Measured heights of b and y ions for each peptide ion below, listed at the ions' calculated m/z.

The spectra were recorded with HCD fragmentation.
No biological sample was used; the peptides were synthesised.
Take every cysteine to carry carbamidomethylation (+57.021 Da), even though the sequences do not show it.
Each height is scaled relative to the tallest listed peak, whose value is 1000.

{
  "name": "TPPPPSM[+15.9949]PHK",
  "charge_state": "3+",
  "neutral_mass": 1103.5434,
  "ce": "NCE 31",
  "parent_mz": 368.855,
  "mz": [147.113,191.116,199.108,284.172,356.676,381.224,405.202,453.729,615.292,712.345,809.397],
  "abundance": [140,77,272,152,188,213,1000,562,78,356,296],
  "annotation": ["y1","y3 2+","b2","y2","y6 2+","y3","y7 2+","y8 2+","y5","y6","y7"]
}

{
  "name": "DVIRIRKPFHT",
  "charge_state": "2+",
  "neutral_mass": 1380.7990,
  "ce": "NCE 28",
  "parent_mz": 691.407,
  "mz": [120.066,215.103,257.124,441.288,484.288,501.246,527.817,563.348,584.359,597.372,629.341,631.878,633.893,753.473,785.442,881.568,898.526],
  "abundance": [17,14,62,20,43,77,10,59,27,14,65,1000,731,55,20,38,31],
  "annotation": ["y1","b2","y2","b7 2+","b4","y4","y8 2+","b9 2+","y9 2+","b5","y5","b10 2+","y10 2+","b6","y6","b7","y7"]
}

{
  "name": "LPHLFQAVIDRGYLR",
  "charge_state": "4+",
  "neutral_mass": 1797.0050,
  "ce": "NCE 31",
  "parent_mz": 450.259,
  "mz": [175.119,211.144,332.698,348.203,390.212,446.754,496.288,529.963,531.806,562.314,595.836,608.355,669.370,725.912,807.451],
  "abundance": [238,162,199,209,199,1000,784,220,999,418,325,154,264,442,109],
  "annotation": ["y1","b2","y5 2+","b3","y6 2+","y7 2+","y8 2+","y13 3+","y9 2+","y14 3+","y10 2+","b5","y11 2+","y12 2+","b7"]
}

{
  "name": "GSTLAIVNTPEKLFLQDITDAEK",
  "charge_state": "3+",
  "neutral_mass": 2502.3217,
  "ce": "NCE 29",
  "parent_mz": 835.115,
  "mz": [147.113,347.193,359.193,430.230,543.314,563.267,676.351,791.378,823.935,874.459,919.437,931.481,981.015,1032.521,1037.557,1073.076,1129.618,1179.589,1292.673,1646.864],
  "abundance": [357,146,125,252,189,281,269,337,366,241,284,465,806,491,979,1000,242,205,109,122],
  "annotation": ["y1","y3","b4","b5","b6","y5","y6","y7","y14 2+","y15 2+","y8","y16 2+","y17 2+","y9","y18 2+","y19 2+","y20 2+","y10","y11","y14"]
}

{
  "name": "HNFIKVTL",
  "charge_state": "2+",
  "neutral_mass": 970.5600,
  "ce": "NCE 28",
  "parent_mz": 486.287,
  "mz": [132.102,233.150,252.109,320.682,332.218,370.216,399.178,420.740,460.313,512.262,573.397,640.357,720.465,739.425,834.508],
  "abundance": [102,1000,626,37,55,388,313,530,201,546,92,389,204,339,307],
  "annotation": ["y1","y2","b2","b5 2+","y3","b6 2+","b3","b7 2+","y4","b4","y5","b5","y6","b6","y7"]
}

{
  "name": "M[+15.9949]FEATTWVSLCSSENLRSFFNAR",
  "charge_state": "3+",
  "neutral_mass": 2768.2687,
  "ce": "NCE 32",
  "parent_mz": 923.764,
  "mz": [175.119,295.111,424.154,495.191,850.912,894.428,943.963,1037.002,1087.526,1138.050,1173.568,1238.090],
  "abundance": [413,599,323,223,205,920,843,673,727,833,1000,525],
  "annotation": ["y1","b2","b3","b4","y14 2+","y15 2+","y16 2+","y17 2+","y18 2+","y19 2+","y20 2+","y21 2+"]
}